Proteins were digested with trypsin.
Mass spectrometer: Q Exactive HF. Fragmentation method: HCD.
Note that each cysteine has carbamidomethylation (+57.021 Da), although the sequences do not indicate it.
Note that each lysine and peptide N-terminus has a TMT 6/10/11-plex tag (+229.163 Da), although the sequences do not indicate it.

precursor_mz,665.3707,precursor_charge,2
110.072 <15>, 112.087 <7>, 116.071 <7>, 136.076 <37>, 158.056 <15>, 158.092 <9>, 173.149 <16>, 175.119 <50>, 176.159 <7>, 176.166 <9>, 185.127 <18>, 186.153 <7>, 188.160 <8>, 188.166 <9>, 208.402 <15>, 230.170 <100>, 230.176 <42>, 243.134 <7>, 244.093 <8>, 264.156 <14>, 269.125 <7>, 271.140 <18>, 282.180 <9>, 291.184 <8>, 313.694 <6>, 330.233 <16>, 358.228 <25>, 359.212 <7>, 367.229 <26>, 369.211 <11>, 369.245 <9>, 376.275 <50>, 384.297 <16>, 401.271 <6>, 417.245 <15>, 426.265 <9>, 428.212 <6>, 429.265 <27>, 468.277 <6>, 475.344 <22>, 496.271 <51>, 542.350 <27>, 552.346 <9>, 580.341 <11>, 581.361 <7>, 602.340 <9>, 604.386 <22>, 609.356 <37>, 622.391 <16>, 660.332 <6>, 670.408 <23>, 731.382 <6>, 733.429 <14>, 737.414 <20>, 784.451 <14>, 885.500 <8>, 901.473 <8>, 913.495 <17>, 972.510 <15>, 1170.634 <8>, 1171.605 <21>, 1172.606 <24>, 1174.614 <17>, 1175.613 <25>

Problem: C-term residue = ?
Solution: Arginine, i.e. R.

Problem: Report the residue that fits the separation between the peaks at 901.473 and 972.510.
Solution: Here the gap is 71.037, a match for alanine (A) with its residue mass of 71.037.

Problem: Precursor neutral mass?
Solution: In daltons, 1328.727, from (m/z − 1.00728) × 2.

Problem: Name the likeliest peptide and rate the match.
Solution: QALQNELER
Assignment confidence: confident, 99%
Also possible: none close

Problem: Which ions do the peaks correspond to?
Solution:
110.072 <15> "unknown", 112.087 <7> "immonium R-NH3", 116.071 <7> "unknown", 136.076 <37> "unknown", 158.056 <15> "unknown", 158.092 <9> "y1-NH3+", 173.149 <16> "unknown", 175.119 <50> "y1+", 176.159 <7> "unknown", 176.166 <9> "unknown", 185.127 <18> "unknown", 186.153 <7> "unknown", 188.160 <8> "unknown", 188.166 <9> "unknown", 208.402 <15> "unknown", 230.170 <100> "whole tag", 230.176 <42> "unknown", 243.134 <7> "unknown", 244.093 <8> "unknown", 264.156 <14> "unknown", 269.125 <7> "unknown", 271.140 <18> "unknown", 282.180 <9> "unknown", 291.184 <8> "unknown", 313.694 <6> "unknown", 330.233 <16> "a1+", 358.228 <25> "b1+", 359.212 <7> "unknown", 367.229 <26> "unknown", 369.211 <11> "unknown", 369.245 <9> "unknown", 376.275 <50> "unknown", 384.297 <16> "unknown", 401.271 <6> "a2+", 417.245 <15> "y3+", 426.265 <9> "unknown", 428.212 <6> "unknown", 429.265 <27> "b2+", 468.277 <6> "unknown", 475.344 <22> "unknown", 496.271 <51> "unknown", 542.350 <27> "b3+", 552.346 <9> "unknown", 580.341 <11> "unknown", 581.361 <7> "unknown", 602.340 <9> "unknown", 604.386 <22> "unknown", 609.356 <37> "unknown", 622.391 <16> "unknown", 660.332 <6> "y5+", 670.408 <23> "b4+", 731.382 <6> "unknown", 733.429 <14> "unknown", 737.414 <20> "unknown", 784.451 <14> "b5+", 885.500 <8> "a6+", 901.473 <8> "y7+", 913.495 <17> "b6+", 972.510 <15> "y8+", 1170.634 <8> "unknown", 1171.605 <21> "unknown", 1172.606 <24> "unknown", 1174.614 <17> "unknown", 1175.613 <25> "unknown"

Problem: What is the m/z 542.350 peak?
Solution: Ion b3+ is the peak at m/z 542.350: the first 3 residues (QAL), charge 1+.

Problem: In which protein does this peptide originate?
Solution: Microtubule cross-linking factor 1 (MTCL1, Q9Y4B5), residues 468 to 476.